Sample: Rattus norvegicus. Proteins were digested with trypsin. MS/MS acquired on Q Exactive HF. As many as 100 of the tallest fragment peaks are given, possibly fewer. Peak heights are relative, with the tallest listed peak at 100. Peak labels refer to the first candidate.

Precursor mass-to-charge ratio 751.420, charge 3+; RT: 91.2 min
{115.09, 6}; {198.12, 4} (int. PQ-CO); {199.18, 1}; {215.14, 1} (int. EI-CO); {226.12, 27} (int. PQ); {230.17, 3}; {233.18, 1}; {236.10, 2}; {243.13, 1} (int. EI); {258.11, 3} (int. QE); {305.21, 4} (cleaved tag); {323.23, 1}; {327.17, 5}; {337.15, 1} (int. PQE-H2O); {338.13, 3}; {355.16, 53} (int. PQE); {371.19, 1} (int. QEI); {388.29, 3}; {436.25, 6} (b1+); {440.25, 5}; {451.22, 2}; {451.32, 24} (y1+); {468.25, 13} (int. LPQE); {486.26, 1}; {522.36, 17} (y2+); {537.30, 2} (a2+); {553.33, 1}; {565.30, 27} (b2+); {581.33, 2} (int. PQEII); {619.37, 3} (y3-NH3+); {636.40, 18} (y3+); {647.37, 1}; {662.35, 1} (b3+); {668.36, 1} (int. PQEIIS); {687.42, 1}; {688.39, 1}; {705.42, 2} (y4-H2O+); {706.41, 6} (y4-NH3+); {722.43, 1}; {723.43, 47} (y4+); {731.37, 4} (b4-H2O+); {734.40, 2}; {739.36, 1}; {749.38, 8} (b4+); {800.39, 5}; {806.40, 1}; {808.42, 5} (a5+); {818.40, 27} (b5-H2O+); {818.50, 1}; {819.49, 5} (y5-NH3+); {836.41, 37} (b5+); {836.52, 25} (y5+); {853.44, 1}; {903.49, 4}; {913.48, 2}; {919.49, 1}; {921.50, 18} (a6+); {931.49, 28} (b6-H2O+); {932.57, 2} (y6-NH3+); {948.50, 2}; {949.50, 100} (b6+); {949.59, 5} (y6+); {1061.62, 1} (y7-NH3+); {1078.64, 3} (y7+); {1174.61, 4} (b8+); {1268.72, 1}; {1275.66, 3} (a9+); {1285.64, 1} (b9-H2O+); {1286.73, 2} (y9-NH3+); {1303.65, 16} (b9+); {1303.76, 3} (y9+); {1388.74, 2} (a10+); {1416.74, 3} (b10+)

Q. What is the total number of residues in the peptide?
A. A total of 15 residues.

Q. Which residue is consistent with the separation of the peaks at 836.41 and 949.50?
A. The two peaks differ by 113.09; this matches leucine or isoleucine (L/I), residue mass 113.08.

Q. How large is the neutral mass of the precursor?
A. Taking the proton mass 1.00728 off the m/z and then multiplying by 3 gives 2251.238 Da.

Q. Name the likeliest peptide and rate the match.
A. [+304.2071]-MEPSSLPQEIISNAK[+304.2071]
P(correct): 0.99